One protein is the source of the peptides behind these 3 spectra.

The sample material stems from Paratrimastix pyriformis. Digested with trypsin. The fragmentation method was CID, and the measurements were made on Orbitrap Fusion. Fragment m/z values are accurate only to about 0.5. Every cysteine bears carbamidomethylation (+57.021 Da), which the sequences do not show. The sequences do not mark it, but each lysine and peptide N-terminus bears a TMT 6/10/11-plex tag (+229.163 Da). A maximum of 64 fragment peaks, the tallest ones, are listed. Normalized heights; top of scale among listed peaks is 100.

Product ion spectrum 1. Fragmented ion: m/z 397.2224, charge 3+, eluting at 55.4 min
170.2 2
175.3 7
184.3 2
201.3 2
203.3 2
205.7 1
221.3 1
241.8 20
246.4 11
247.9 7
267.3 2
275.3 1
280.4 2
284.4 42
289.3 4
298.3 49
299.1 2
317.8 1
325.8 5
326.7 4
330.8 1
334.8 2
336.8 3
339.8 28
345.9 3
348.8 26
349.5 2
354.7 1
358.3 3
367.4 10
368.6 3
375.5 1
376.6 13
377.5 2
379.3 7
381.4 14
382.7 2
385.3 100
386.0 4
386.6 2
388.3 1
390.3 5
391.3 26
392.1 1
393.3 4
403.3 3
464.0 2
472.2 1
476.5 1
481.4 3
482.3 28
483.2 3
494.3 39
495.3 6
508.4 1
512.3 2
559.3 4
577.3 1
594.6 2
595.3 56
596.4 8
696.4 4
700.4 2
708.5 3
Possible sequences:
- HDLTTFAR (very strong)
Labelled peaks:
* 595.3 = y5 or b3
* 298.3 = y5 2+ or b3 2+
* 494.3 = y4
* 339.8 = b4-H2O 2+
* 482.3 = b2
* 348.8 = b4 2+
* 391.3 = p-H2O 3+
* 241.8 = b2 2+
* 246.4 = y2
* 367.4 = b1
* 175.3 = y1
* 495.3 = y4 isotope
* 393.3 = y3
* 696.4 = b4
* 483.2 = b2 isotope
* 708.5 = y6
* 368.6 = b1 isotope

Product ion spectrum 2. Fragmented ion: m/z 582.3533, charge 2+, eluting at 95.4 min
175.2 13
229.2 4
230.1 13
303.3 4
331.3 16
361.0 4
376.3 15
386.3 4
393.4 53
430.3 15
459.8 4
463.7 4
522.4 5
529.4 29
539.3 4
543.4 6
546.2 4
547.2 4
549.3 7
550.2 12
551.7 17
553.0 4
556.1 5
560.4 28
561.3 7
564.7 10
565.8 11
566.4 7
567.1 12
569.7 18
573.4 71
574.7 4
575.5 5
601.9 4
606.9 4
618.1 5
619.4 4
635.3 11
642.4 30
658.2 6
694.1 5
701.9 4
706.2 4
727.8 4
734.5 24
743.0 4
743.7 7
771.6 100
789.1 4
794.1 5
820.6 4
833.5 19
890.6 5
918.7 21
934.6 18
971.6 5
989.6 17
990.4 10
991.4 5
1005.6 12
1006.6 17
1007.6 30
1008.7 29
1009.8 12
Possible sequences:
- TVVIEFAR (very strong)
Labelled peaks:
* 771.6 = b5
* 573.4 = p-H2O 2+
* 393.4 = y3
* 642.4 = b4
* 529.4 = b3
* 734.5 = y6
* 918.7 = b6
* 833.5 = y7
* 989.6 = b7
* 331.3 = b1
* 376.3 = y3-NH3
* 430.3 = b2
* 175.2 = y1
* 635.3 = y5
* 522.4 = y4
* 890.6 = a6
* 971.6 = b7-H2O
* 229.2 = y2-NH3
* 303.3 = a1

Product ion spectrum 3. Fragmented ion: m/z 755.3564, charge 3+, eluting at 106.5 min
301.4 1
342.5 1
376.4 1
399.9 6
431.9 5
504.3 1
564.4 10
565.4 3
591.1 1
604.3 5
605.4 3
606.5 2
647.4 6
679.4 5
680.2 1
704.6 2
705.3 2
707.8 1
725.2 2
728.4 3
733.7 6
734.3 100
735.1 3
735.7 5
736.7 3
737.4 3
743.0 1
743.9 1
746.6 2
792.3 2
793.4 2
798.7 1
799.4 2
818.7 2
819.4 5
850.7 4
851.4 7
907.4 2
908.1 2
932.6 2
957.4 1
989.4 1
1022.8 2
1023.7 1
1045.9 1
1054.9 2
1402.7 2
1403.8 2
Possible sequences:
- VM[Oxidation]RDDYGCDDIDYLLR (very strong)
Labelled peaks:
* 564.4 = y4
* 604.3 = a3
* 431.9 = b5 2+
* 565.4 = y4 isotope
* 792.3 = y6
* 1403.8 = y11 isotope
* 1402.7 = y11

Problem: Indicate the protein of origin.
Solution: Uncharacterized protein (PAPYR_6440, A0ABQ8UF94).

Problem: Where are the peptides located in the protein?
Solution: TVVIEFAR (170-177), VMRDDYGCDDIDYLLR (245-260), HDLTTFAR (289-296).

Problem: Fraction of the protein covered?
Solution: Covered: 32 of 332 residues = 10%.